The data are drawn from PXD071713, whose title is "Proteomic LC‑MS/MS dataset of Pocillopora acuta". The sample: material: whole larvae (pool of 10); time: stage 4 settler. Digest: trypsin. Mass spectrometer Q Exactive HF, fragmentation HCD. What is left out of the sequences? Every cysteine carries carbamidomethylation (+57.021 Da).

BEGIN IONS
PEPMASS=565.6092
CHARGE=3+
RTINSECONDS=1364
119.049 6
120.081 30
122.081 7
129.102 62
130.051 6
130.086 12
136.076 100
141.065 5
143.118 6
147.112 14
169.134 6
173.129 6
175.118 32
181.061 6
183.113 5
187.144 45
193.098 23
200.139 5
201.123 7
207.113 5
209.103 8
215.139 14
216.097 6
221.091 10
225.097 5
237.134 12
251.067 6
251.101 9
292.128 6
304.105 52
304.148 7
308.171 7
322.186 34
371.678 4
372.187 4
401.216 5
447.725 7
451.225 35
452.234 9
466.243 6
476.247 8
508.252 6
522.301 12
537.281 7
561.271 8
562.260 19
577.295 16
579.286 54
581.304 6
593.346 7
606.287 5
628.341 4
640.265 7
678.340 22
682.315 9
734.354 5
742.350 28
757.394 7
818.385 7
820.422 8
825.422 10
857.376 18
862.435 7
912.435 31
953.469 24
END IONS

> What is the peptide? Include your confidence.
{"TIVHAASGTDYQEFR": "99%"}

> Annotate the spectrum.
* 120.081 = imm. F
* 136.076 = imm. Y
* 175.118 = y1
* 187.144 = a2
* 209.103 = internal HA
* 215.139 = b2
* 216.097 = internal ASG
* 237.134 = internal VH
* 292.128 = internal YQ
* 308.171 = internal VHA
* 322.186 = y2
* 371.678 = y5 2+
* 451.225 = y3
* 522.301 = b5
* 561.271 = y4-H2O
* 562.260 = y4-NH3
* 579.286 = y4
* 742.350 = y5
* 820.422 = b9-H2O
* 857.376 = y6
* 953.469 = b10

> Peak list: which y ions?
y1, y2, y3, y4, y5 and y6.